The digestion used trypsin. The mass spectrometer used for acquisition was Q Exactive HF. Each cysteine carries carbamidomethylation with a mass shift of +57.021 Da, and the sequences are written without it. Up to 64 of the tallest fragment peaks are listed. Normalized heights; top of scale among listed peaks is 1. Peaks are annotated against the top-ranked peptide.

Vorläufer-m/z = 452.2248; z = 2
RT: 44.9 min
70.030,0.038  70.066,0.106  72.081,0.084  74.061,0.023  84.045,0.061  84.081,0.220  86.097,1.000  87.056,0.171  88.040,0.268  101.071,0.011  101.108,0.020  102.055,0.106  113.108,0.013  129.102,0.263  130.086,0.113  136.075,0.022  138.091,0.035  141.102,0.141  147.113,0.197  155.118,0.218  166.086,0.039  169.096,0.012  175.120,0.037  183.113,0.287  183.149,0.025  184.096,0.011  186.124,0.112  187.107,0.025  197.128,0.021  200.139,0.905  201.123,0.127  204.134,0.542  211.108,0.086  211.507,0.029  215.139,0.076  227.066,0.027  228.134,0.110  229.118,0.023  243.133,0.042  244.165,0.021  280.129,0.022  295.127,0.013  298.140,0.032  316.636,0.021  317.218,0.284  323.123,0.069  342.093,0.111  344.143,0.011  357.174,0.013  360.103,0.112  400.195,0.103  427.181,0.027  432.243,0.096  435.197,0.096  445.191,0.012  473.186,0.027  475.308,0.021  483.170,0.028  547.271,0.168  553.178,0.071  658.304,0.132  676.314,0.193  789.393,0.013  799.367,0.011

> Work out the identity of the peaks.
147.113 -> y1, 204.134 -> y2, 317.218 -> y3, 432.243 -> y4, 547.271 -> y5, 676.314 -> y6, 789.393 -> y7, 228.134 -> b2, 357.174 -> b3, 129.102 -> y1-18, 130.086 -> y1-17, 186.124 -> y2-18, 187.107 -> y2-17, 658.304 -> y6-18, 211.108 -> b2-17, 87.056 -> a1, 200.139 -> a2, 201.123 -> internal-DL-28, 215.139 -> internal-LE-28, 229.118 -> internal-DL, 243.133 -> internal-LE, 342.093 -> internal-EDD-18, 344.143 -> internal-DDL, 360.103 -> internal-EDD, 473.186 -> internal-LEDD, 84.045 -> E-18 immonium, 84.081 -> K-17 immonium, 86.097 -> L/I immonium, 88.040 -> D immonium, 101.108 -> K immonium, 102.055 -> E immonium

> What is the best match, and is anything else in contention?
* NLEDDLGK, probability 0.99

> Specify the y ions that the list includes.
y1, y2, y3, y4, y5, y6 and y7.

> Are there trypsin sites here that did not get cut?
Zero.